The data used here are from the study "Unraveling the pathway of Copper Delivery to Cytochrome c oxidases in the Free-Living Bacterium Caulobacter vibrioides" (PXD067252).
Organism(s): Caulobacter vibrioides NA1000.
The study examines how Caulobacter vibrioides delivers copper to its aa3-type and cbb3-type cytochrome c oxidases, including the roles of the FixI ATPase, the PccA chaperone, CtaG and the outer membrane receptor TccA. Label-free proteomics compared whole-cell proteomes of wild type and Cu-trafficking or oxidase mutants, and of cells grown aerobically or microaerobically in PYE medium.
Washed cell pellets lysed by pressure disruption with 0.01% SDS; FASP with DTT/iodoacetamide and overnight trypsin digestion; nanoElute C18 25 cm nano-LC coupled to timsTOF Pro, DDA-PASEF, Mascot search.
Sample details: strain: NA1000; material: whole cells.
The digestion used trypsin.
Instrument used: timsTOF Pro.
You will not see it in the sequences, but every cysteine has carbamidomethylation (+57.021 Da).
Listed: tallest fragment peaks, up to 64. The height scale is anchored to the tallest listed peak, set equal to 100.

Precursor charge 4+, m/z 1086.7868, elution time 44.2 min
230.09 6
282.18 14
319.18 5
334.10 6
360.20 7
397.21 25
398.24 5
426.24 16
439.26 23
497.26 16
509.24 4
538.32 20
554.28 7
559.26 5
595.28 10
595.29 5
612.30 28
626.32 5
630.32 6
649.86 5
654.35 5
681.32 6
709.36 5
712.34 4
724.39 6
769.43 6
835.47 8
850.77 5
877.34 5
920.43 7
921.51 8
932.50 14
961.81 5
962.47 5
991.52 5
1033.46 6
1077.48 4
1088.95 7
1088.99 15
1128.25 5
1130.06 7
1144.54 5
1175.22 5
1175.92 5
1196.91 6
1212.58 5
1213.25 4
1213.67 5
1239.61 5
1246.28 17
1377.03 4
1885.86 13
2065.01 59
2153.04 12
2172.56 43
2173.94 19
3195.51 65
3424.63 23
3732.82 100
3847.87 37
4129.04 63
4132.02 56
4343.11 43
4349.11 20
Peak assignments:
ion	m/z
y34	3732.82
y29	3195.51
y38	4129.04
y38++	2065.01
precursor++	2172.56
y35	3847.87
b6	612.30
int. PIAD	397.21
int. PIVE	439.26
int. PIVEV	538.32
b4	426.24
b5	497.26
y19	2153.04
b6-NH3	595.28
b9	921.51
b7	709.36
y33+++	1212.58
y11++	649.86
y38+++	1377.03
Candidate sequences:
* TNPIADPIVEVPDTDAM[+15.9949]SPLVHMDSTPEGAVTVWINRPDK, uncertain
* TNPIADPIVEVPDTDAMSPLVHM[+15.9949]DSTPEGAVTVWINRPDK, outside chance